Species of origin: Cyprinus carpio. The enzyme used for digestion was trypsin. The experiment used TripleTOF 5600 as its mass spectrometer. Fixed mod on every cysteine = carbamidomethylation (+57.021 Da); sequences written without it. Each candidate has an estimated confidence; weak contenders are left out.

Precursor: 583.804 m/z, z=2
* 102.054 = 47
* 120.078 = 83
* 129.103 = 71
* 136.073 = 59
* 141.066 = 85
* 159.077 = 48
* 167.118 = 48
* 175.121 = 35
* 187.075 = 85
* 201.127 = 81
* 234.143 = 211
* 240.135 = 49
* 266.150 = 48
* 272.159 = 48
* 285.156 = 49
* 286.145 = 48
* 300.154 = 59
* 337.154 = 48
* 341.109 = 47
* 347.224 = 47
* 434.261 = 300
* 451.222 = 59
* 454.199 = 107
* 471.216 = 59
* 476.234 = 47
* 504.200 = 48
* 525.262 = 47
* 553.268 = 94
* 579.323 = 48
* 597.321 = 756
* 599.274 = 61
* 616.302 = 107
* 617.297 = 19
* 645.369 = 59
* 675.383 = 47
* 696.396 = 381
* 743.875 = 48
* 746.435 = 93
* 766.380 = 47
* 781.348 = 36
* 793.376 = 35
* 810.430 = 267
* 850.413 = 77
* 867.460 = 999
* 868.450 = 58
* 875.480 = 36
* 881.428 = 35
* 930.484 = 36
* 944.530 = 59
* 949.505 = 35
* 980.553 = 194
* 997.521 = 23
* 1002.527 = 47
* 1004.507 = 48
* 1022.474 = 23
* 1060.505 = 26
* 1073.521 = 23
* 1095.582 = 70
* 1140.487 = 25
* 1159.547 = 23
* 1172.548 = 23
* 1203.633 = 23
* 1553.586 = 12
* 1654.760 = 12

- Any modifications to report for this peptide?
  No, none to report.

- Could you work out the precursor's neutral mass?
  Neutral mass = 2 × (m/z − 1.00728) = 1165.593 Da.

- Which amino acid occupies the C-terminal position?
  K, lysine.

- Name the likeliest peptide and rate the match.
  ADLGNVYSISK
How sure: 99%

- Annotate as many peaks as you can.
  - 129.103: y1-18
- 136.073: imm Y
- 159.077: a2
- 187.075: b2
- 234.143: y2
- 272.159: a3
- 285.156: int LGN
- 300.154: b3
- 347.224: y3
- 434.261: y4
- 454.199: b5-17
- 471.216: b5
- 553.268: b6-17
- 579.323: y5-18
- 597.321: y5
- 696.396: y6
- 810.430: y7
- 867.460: y8
- 980.553: y9
- 1095.582: y10

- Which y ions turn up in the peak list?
  y2, y3, y4, y5, y6, y7, y8, y9 and y10.

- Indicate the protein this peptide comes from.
  Si:ch73-359m17.2 (LOC109063680, A0A8C1GA64), residues 81 to 91; number of other genes with the same peptide: 2.